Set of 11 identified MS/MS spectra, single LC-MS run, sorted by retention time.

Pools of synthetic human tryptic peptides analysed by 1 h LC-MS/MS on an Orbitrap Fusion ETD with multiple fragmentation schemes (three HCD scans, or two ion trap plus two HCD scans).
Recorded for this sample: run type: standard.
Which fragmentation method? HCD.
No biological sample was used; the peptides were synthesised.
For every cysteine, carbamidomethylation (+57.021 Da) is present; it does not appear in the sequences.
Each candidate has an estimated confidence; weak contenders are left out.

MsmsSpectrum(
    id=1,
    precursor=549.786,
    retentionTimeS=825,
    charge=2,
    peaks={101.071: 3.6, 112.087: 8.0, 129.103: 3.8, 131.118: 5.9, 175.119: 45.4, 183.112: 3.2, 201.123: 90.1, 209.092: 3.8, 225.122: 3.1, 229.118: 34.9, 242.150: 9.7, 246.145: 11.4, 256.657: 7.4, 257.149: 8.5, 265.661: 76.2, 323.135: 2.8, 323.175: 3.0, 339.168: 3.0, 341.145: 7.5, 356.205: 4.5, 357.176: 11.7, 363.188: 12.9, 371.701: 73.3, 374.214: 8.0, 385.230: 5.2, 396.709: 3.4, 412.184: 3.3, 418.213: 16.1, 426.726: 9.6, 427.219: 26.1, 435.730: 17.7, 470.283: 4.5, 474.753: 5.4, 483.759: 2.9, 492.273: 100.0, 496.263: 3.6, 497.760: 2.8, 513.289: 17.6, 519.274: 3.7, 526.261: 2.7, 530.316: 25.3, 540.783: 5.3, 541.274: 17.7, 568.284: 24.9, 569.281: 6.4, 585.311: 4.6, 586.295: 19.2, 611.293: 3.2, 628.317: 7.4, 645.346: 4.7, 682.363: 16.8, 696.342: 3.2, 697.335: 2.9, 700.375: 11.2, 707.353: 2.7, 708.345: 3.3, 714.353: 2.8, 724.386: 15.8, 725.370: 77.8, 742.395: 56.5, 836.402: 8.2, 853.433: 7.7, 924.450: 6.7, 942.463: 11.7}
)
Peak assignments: 101.071 [Q immonium] | 112.087 [R-NH3 immonium] | 175.119 [y1] | 201.123 [a2] | 229.118 [b2] | 242.150 [internal-LQ] | 257.149 [y4-NH3++] | 265.661 [y4++] | 323.175 [y5++] | 339.168 [b3-H2O] | 341.145 [internal-QPD] | 356.205 [internal-QAR] | 357.176 [b3] | 363.188 [y6-NH3++] | 371.701 [y6++] | 385.230 [y3-NH3] | 412.184 [internal-PDQA] | 426.726 [y7-H2O++] | 427.219 [y7-NH3++] | 435.730 [y7++] | 483.759 [y8-NH3++] | 492.273 [y8++] | 513.289 [y4-NH3] | 530.316 [y4] | 540.783 [prec-H2O++] | 541.274 [prec-NH3++] | 568.284 [internal-PDQAR] | 628.317 [y5-NH3] | 645.346 [y5] | 724.386 [y6-H2O] | 725.370 [y6-NH3] | 742.395 [y6] | 853.433 [y7-NH3] | 924.450 [b8]
Sequence: DLQPDQARR, 99%
Mods: none
Measured neutral mass: 1097.557 Da

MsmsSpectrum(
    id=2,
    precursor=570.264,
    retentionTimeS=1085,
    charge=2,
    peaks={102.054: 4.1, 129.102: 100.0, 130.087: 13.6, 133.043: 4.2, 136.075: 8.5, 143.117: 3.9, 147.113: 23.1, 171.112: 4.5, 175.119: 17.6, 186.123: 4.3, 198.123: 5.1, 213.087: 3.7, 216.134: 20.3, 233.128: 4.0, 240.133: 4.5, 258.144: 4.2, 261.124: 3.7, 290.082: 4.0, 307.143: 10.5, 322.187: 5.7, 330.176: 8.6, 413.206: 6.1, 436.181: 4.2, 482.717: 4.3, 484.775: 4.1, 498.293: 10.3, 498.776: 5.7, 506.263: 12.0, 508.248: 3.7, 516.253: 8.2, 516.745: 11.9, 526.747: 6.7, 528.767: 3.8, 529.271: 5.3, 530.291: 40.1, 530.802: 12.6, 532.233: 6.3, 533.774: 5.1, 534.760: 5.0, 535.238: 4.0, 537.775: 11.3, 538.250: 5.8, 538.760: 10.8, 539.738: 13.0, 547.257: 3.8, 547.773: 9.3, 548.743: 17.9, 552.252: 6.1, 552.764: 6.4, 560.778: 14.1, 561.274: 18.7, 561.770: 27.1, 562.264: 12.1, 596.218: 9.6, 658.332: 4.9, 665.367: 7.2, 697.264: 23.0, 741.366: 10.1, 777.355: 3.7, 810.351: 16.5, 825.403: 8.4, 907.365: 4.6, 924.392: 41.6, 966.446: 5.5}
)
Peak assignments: 102.054 [E immonium] | 129.102 [y1-H2O] | 130.087 [y1-NH3] | 133.043 [C(cam) immonium] | 147.113 [y1] | 198.123 [b2-H2O] | 216.134 [b2] | 307.143 [y2] | 330.176 [b3] | 526.747 [y8++] | 596.218 [y4] | 697.264 [y5] | 810.351 [y6] | 907.365 [y7-NH3] | 924.392 [y7]
Sequence: SKNLTCECK, 99%
Mods: only the fixed ones
Measured neutral mass: 1138.513 Da

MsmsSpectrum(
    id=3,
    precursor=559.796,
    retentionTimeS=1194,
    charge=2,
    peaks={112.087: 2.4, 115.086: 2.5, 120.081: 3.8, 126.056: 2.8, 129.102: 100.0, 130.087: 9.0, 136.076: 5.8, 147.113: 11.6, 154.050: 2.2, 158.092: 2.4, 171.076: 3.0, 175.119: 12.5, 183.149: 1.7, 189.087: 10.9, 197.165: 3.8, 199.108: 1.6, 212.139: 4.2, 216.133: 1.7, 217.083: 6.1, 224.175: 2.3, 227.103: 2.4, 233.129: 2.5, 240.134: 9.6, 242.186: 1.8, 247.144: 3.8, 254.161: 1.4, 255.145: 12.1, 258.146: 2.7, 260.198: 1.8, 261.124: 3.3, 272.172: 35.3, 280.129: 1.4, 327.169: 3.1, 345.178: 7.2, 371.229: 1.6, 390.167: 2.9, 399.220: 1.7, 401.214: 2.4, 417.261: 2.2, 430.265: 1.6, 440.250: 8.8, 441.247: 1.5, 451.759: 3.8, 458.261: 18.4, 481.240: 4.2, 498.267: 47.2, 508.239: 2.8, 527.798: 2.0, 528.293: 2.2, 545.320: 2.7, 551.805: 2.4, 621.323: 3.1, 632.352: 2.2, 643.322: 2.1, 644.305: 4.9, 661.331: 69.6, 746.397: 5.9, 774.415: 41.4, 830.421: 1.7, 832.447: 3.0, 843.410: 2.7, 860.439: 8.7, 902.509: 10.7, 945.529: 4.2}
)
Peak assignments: 112.087 [R-NH3 immonium] | 136.076 [Y immonium] | 158.092 [y1-NH3] | 175.119 [y1] | 189.087 [a2] | 199.108 [internal-PE-CO] | 217.083 [b2] | 227.103 [internal-PE] | 233.129 [internal-YP-CO] | 240.134 [internal-EK-H2O] | 242.186 [internal-KI] | 254.161 [y2-H2O] | 255.145 [y2-NH3] | 258.146 [internal-EK] | 261.124 [internal-YP] | 272.172 [y2] | 327.169 [b3-H2O] | 345.178 [b3] | 371.229 [internal-EKI] | 390.167 [internal-YPE] | 401.214 [y3] | 430.265 [a4] | 440.250 [b4-H2O] | 451.759 [y7++] | 458.261 [b4] | 481.240 [y4-NH3] | 498.267 [y4] | 621.323 [b5] | 643.322 [y5-H2O] | 644.305 [y5-NH3] | 661.331 [y5] | 774.415 [y6] | 902.509 [y7]
Sequence: SEKIYPEPR, 99%
Mods: none
Measured neutral mass: 1117.577 Da
Further peaks fit a co-eluting peptide: RFIQSNNLK, charge 2, m/z 560.32; its peaks: 147.113 [y1] | 260.198 [y2] | 417.261 [b3] | 545.320 [b4] | 632.352 [b5] | 746.397 [b6] | 860.439 [b7]

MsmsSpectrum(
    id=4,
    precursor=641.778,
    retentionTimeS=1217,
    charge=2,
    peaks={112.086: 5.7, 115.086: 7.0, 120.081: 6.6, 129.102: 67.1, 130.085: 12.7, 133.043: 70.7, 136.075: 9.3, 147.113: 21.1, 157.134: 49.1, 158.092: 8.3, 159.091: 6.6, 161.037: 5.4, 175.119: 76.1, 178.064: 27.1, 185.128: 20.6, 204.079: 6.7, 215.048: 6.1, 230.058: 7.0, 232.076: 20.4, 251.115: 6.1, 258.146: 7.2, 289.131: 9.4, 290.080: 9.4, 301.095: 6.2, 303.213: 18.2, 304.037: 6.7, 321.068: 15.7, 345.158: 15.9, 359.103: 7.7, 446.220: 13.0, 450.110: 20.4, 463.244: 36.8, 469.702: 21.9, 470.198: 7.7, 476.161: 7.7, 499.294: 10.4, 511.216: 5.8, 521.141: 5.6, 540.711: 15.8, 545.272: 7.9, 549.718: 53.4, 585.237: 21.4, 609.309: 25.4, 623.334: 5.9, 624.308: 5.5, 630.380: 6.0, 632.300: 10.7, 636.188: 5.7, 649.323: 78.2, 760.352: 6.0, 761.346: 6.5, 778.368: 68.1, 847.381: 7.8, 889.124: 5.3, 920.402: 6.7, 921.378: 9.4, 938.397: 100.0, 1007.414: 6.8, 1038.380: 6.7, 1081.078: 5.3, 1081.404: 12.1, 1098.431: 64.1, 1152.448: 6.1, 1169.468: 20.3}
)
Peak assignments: 112.086 [R-NH3 immonium] | 133.043 [C(cam) immonium] | 157.134 [a2] | 158.092 [y1-NH3] | 159.091 [W immonium] | 175.119 [y1] | 185.128 [b2] | 204.079 [internal-AC-CO] | 232.076 [internal-AC] | 289.131 [internal-CK] | 290.080 [internal-CE] | 303.213 [y2] | 321.068 [internal-CC] | 345.158 [b3] | 446.220 [y3-NH3] | 450.110 [internal-CCE] | 463.244 [y3] | 469.702 [y6++] | 476.161 [internal-CEW] | 540.711 [y7-H2O++] | 549.718 [y7++] | 585.237 [y8++] | 632.300 [y4-NH3] | 636.188 [internal-CCEW] | 649.323 [y4] | 760.352 [y5-H2O] | 761.346 [y5-NH3] | 778.368 [y5] | 921.378 [y6-NH3] | 938.397 [y6] | 1081.404 [y7-NH3] | 1098.431 [y7] | 1152.448 [y8-NH3] | 1169.468 [y8]
Sequence: LACCEWCKR, 99%
Mods: only the fixed ones
Measured neutral mass: 1281.541 Da

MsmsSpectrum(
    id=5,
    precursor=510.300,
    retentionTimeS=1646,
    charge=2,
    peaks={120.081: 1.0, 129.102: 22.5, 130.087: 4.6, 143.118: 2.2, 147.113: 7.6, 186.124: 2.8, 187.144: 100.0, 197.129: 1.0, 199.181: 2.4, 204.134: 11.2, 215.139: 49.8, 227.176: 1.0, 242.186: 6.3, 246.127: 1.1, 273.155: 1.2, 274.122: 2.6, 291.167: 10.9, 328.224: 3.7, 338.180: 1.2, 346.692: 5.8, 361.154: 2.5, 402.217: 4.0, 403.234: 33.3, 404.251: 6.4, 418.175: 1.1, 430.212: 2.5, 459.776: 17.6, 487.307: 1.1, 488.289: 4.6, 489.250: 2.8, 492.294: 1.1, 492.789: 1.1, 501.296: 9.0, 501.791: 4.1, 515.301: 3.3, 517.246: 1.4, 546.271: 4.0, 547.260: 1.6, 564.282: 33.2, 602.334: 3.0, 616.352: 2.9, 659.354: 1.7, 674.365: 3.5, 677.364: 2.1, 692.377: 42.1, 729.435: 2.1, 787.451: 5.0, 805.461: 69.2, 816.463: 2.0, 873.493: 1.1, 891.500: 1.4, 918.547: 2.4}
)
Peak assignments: 129.102 [y1-H2O] | 130.087 [y1-NH3] | 147.113 [y1] | 186.124 [y2-H2O] | 187.144 [a2] | 197.129 [b2-H2O] | 199.181 [internal-LL-CO] | 204.134 [y2] | 215.139 [b2] | 227.176 [internal-LL] | 242.186 [internal-LK] | 246.127 [internal-CL-CO] | 273.155 [y3-H2O] | 274.122 [internal-CL] | 291.167 [y3] | 328.224 [b3] | 338.180 [y6-NH3++] | 346.692 [y6++] | 361.154 [internal-CLS] | 402.217 [internal-LKC] | 403.234 [y7++] | 404.251 [y4] | 418.175 [internal-CLSG] | 459.776 [y8++] | 489.250 [internal-KCLS] | 501.296 [prec-H2O++] | 501.791 [prec-NH3++] | 515.301 [internal-LLKC] | 546.271 [y5-H2O] | 547.260 [y5-NH3] | 564.282 [y5] | 616.352 [b5] | 674.365 [y6-H2O] | 692.377 [y6] | 729.435 [b6] | 787.451 [y7-H2O] | 805.461 [y7] | 816.463 [b7] | 873.493 [b8] | 918.547 [y8]
Sequence: TLLKCLSGK, 99%
Mods: only the fixed ones
Measured neutral mass: 1018.585 Da

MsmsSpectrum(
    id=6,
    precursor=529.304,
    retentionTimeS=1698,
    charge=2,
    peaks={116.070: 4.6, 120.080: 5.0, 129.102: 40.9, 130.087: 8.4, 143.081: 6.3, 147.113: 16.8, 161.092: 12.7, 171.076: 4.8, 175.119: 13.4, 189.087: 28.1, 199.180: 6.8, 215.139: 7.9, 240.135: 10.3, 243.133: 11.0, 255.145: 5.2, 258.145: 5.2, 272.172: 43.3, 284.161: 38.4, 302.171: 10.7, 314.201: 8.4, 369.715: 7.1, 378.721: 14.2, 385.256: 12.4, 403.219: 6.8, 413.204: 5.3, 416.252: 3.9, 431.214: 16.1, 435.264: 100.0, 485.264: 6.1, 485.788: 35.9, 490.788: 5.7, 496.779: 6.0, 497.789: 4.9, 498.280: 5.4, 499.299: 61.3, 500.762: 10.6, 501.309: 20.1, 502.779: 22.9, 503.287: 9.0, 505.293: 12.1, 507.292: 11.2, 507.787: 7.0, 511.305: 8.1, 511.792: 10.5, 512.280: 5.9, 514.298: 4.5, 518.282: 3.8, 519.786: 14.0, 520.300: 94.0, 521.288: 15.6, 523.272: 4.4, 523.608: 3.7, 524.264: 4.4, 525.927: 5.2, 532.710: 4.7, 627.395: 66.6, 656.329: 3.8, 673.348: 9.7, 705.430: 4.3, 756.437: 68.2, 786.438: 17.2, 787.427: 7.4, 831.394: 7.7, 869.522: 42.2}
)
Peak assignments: 161.092 [a2] | 171.076 [b2-H2O] | 175.119 [y1] | 189.087 [b2] | 215.139 [internal-TL] | 240.135 [internal-EK-H2O] | 243.133 [internal-LE] | 255.145 [y2-NH3] | 258.145 [internal-EK] | 272.172 [y2] | 284.161 [b3-H2O] | 302.171 [b3] | 314.201 [y5++] | 369.715 [y6-H2O++] | 378.721 [y6++] | 385.256 [y3] | 403.219 [a4] | 413.204 [b4-H2O] | 431.214 [b4] | 435.264 [y7++] | 485.788 [y8++] | 499.299 [y4] | 520.300 [prec-H2O++] | 627.395 [y5] | 656.329 [b6-NH3] | 673.348 [b6] | 756.437 [y6] | 786.438 [b7] | 869.522 [y7]
Sequence: STLEKNIPR, 99%
Mods: none
Measured neutral mass: 1056.593 Da

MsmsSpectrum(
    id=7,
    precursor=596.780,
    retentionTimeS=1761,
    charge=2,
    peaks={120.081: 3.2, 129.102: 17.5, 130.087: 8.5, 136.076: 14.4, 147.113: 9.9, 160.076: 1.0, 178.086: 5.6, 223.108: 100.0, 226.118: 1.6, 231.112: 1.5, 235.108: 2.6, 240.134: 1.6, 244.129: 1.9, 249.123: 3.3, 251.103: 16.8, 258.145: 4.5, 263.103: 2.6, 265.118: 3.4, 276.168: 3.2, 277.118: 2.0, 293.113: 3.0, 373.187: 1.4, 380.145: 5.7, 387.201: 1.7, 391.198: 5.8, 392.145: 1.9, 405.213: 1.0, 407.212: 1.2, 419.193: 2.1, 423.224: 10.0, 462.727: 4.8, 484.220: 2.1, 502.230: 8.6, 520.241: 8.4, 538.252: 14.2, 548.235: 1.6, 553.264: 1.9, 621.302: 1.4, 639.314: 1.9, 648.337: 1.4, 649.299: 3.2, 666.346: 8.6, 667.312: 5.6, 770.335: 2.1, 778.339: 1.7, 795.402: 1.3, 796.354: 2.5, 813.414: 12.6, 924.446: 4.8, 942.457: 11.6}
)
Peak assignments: 120.081 [F immonium] | 129.102 [y1-H2O] | 130.087 [y1-NH3] | 136.076 [Y immonium] | 147.113 [y1] | 223.108 [a2] | 235.108 [internal-DF-CO] | 244.129 [internal-KD] | 249.123 [internal-EF-CO] | 251.103 [b2] | 258.145 [y2-H2O] | 263.103 [internal-DF] | 265.118 [internal-YE-CO] | 277.118 [internal-EF] | 293.113 [internal-YE] | 380.145 [b3] | 391.198 [internal-FKD] | 392.145 [internal-DFE] | 405.213 [y3-H2O] | 407.212 [y6++] | 423.224 [y3] | 462.727 [y7-H2O++] | 520.241 [y4-H2O] | 538.252 [y4] | 553.264 [y8++] | 648.337 [y5-H2O] | 666.346 [y5] | 770.335 [b6] | 795.402 [y6-H2O] | 813.414 [y6] | 924.446 [y7-H2O] | 942.457 [y7]
Sequence: SYEFKDFEK, 99%
Mods: none
Measured neutral mass: 1191.545 Da

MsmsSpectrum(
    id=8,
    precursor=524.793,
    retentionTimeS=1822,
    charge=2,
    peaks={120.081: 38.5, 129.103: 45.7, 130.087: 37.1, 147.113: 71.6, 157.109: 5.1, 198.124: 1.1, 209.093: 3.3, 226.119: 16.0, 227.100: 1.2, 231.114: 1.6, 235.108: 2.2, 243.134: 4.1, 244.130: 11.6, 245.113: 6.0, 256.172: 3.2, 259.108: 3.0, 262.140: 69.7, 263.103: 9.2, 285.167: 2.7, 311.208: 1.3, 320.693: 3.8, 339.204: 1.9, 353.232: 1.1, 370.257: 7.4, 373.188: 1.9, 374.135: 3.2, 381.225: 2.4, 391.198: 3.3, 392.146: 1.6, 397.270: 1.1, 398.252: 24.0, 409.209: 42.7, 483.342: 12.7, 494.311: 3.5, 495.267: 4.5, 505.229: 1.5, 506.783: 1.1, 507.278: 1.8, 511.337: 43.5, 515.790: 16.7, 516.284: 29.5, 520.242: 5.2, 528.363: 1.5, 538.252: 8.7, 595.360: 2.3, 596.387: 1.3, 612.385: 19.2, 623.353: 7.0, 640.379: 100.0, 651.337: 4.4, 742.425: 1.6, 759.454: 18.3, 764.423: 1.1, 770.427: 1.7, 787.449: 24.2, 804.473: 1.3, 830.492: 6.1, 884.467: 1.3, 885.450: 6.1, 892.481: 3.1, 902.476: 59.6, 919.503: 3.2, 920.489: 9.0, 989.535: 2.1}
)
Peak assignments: 120.081 [F immonium] | 129.103 [y1-H2O] | 130.087 [y1-NH3] | 147.113 [y1] | 235.108 [internal-FD-CO] | 243.134 [internal-LE] | 244.130 [y2-H2O] | 245.113 [y2-NH3] | 256.172 [b5++] | 262.140 [y2] | 263.103 [internal-FD] | 285.167 [b3] | 320.693 [b6++] | 370.257 [a4] | 374.135 [internal-EFD-H2O] | 381.225 [b4-NH3] | 391.198 [y3-H2O] | 392.146 [internal-EFD] | 398.252 [b4] | 409.209 [y3] | 483.342 [a5] | 494.311 [b5-NH3] | 505.229 [internal-LEFD] | 511.337 [b5] | 515.790 [prec-H2O++] | 516.284 [prec-NH3++] | 520.242 [y4-H2O] | 538.252 [y4] | 612.385 [a6] | 623.353 [b6-NH3] | 640.379 [b6] | 651.337 [y5] | 759.454 [a7] | 764.423 [y6] | 770.427 [b7-NH3] | 787.449 [b7] | 884.467 [b8-H2O] | 885.450 [b8-NH3] | 892.481 [y8] | 902.476 [b8]
Sequence: RGAILEFDK, 99%
Mods: none
Measured neutral mass: 1047.571 Da

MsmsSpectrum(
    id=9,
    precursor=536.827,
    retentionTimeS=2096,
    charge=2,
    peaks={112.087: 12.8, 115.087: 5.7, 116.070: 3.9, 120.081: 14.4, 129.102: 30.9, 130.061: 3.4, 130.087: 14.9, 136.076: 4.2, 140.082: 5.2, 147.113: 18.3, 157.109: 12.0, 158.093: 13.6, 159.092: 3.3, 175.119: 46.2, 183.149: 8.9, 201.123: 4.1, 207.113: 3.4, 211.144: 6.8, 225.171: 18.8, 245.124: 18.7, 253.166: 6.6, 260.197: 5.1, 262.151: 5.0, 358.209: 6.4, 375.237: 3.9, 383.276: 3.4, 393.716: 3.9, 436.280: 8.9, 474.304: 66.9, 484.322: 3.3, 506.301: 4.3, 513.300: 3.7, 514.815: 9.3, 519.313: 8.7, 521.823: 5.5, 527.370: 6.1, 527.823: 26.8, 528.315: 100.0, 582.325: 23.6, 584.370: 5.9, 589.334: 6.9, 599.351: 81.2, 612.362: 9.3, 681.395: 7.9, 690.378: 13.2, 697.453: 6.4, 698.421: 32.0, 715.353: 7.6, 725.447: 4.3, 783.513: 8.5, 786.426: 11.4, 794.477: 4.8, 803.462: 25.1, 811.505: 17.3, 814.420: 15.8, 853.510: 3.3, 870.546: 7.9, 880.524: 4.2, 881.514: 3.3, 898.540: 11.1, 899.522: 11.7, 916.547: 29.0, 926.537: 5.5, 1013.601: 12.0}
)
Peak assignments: 112.087 [R-NH3 immonium] | 157.109 [y1-H2O] | 158.093 [y1-NH3] | 175.119 [y1] | 201.123 [internal-LS] | 245.124 [y2-NH3] | 253.166 [b2-NH3] | 262.151 [y2] | 358.209 [y3-NH3] | 375.237 [y3] | 383.276 [b3] | 474.304 [y4] | 484.322 [b4] | 527.823 [prec-H2O++] | 528.315 [prec-NH3++] | 582.325 [b5-NH3] | 589.334 [y5] | 599.351 [b5] | 681.395 [b6-NH3] | 690.378 [y6] | 698.421 [b6] | 783.513 [a7] | 794.477 [b7-NH3] | 803.462 [y7] | 811.505 [b7] | 870.546 [a8] | 880.524 [b8-H2O] | 881.514 [b8-NH3] | 898.540 [b8] | 899.522 [y8-NH3] | 916.547 [y8]
Sequence: RLLTDVLSR, 99%
Mods: none
Measured neutral mass: 1071.639 Da

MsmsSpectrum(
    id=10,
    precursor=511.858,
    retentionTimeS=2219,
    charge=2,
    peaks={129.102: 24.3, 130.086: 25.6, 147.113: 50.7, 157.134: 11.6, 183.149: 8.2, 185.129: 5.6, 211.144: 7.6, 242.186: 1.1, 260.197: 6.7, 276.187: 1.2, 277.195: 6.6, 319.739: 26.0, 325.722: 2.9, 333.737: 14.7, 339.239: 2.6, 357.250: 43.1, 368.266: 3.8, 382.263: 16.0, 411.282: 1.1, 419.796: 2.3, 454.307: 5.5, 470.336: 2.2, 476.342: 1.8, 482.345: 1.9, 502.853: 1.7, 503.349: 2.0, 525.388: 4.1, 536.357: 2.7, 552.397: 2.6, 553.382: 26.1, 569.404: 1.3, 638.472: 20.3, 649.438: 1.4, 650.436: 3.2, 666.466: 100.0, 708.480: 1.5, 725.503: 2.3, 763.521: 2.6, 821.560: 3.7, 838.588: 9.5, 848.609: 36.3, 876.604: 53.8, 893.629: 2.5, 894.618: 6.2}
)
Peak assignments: 129.102 [y1-H2O] | 130.086 [y1-NH3] | 147.113 [y1] | 157.134 [a2] | 183.149 [internal-IP-CO] | 185.129 [b2] | 211.144 [internal-IP] | 242.186 [y2-H2O] | 260.197 [y2] | 277.195 [b5++] | 333.737 [b6++] | 339.239 [y3-H2O] | 357.250 [y3] | 382.263 [b7++] | 411.282 [y7-NH3++] | 419.796 [y7++] | 470.336 [y4] | 476.342 [y8++] | 482.345 [internal-IIRV] | 502.853 [prec-H2O++] | 503.349 [prec-NH3++] | 525.388 [a5] | 536.357 [b5-NH3] | 553.382 [b5] | 569.404 [y5] | 638.472 [a6] | 649.438 [b6-NH3] | 666.466 [b6] | 708.480 [y6-NH3] | 725.503 [y6] | 763.521 [b7] | 821.560 [y7-NH3] | 838.588 [y7] | 848.609 [a8] | 876.604 [b8]
Sequence: AIIRVIPLK, 99%
Mods: none
Measured neutral mass: 1021.701 Da

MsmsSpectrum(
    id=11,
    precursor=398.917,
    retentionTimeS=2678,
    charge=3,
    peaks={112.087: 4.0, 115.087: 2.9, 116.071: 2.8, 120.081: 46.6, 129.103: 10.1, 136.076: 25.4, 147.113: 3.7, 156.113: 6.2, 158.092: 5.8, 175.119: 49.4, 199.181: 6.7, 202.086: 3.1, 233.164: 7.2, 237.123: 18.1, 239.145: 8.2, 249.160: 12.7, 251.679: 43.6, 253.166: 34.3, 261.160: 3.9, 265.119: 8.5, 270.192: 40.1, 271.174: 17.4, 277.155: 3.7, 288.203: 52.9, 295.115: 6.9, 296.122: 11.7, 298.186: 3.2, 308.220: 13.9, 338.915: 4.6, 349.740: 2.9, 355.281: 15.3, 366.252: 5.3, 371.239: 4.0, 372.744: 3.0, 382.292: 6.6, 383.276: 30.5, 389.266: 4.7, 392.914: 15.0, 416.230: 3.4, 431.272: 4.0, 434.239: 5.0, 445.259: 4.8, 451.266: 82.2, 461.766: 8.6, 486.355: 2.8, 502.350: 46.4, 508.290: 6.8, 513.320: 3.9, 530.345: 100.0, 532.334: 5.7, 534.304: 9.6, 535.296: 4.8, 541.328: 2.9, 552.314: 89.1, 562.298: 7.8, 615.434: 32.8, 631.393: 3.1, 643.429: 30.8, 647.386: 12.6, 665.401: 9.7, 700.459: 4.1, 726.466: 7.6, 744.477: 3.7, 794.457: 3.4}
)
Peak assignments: 112.087 [R-NH3 immonium] | 120.081 [F immonium] | 136.076 [Y immonium] | 158.092 [y1-NH3] | 175.119 [y1] | 233.164 [internal-IF-CO] | 237.123 [internal-TY-CO] | 249.160 [internal-YI-CO] | 253.166 [b2-NH3] | 261.160 [internal-IF] | 265.119 [internal-TY] | 270.192 [b2] | 271.174 [y2-NH3] | 277.155 [internal-YI] | 288.203 [y2] | 355.281 [a3] | 366.252 [b3-NH3] | 372.744 [b6++] | 383.276 [b3] | 392.914 [prec-H2O+++] | 434.239 [y3-NH3] | 451.266 [y3] | 502.350 [a4] | 513.320 [b4-NH3] | 530.345 [b4] | 534.304 [y4-H2O] | 541.328 [y8++] | 552.314 [y4] | 615.434 [a5] | 643.429 [b5] | 647.386 [y5-H2O] | 665.401 [y5] | 726.466 [b6-H2O] | 744.477 [b6] | 794.457 [y6-H2O]
Sequence: LRIFLTYIR, 99%
Mods: none
Measured neutral mass: 1193.729 Da